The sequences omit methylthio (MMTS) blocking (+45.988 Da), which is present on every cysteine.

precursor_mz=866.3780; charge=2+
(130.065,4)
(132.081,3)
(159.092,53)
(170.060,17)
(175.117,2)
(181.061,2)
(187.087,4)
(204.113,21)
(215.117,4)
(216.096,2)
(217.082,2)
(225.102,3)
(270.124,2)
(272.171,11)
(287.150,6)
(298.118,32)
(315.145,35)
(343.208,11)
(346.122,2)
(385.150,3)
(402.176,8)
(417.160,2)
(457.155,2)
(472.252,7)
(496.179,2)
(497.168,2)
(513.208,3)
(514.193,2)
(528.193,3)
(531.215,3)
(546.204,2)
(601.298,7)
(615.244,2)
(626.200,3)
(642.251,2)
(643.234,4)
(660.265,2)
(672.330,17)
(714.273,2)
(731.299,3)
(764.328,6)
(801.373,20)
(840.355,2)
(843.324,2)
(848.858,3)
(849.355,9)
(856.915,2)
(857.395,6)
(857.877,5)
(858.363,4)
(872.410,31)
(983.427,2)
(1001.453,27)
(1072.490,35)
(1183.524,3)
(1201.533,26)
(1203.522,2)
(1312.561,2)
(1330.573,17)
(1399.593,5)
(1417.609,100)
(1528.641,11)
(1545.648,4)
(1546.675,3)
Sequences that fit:
#1 WQSEEAEAEAEEAPR (0.99)
PTMs: none
Molecular formula: C72H106N20O30
Backbone bonds with an ion: 13 of 14
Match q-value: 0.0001
From protein: LIM domain and actin-binding protein 1 (Lima1, F1LR10)
Location: 651-665
Residues whose order the peaks leave open: W1-Q2
Interpreted peaks: 175.117 y(1) | 272.171 y(2) | 343.208 y(3) | 472.252 y(4) | 601.298 y(5) | 672.330 y(6) | 801.373 y(7) | 872.410 y(8) | 1001.453 y(9) | 1072.490 y(10) | 1201.533 y(11) | 1330.573 y(12) | 1417.609 y(13) | 315.145 b(2) | 402.176 b(3) | 531.215 b(4) | 660.265 b(5) | 731.299 b(6) | 1183.524 y(11)-H2O | 1312.561 y(12)-H2O | 1399.593 y(13)-H2O | 1528.641 y(14)-NH3 | 764.328 y(14)-H2O++ | 298.118 b(2)-NH3 | 385.150 b(3)-NH3 | 513.208 b(4)-H2O | 514.193 b(4)-NH3 | 642.251 b(5)-H2O | 643.234 b(5)-NH3 | 714.273 b(6)-NH3 | 287.150 a(2) | 216.096 int(QS) | 217.082 int(SE) | 346.122 int(SEE) | 417.160 int(SEEA) | 159.092 imm. W

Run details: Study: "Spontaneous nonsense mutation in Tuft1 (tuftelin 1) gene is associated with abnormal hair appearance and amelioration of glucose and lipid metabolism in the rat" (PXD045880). Sample: Rattus norvegicus. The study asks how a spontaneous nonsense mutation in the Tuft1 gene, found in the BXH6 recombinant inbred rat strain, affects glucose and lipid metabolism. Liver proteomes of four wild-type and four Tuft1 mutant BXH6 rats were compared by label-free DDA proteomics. Experimental condition: strain: BXH6 recombinant inbred; material: liver; genotype: Tuft1 nonsense mutant. Digestion enzyme: trypsin. The instrument in this experiment was Orbitrap Exploris 480; ions were fragmented by HCD.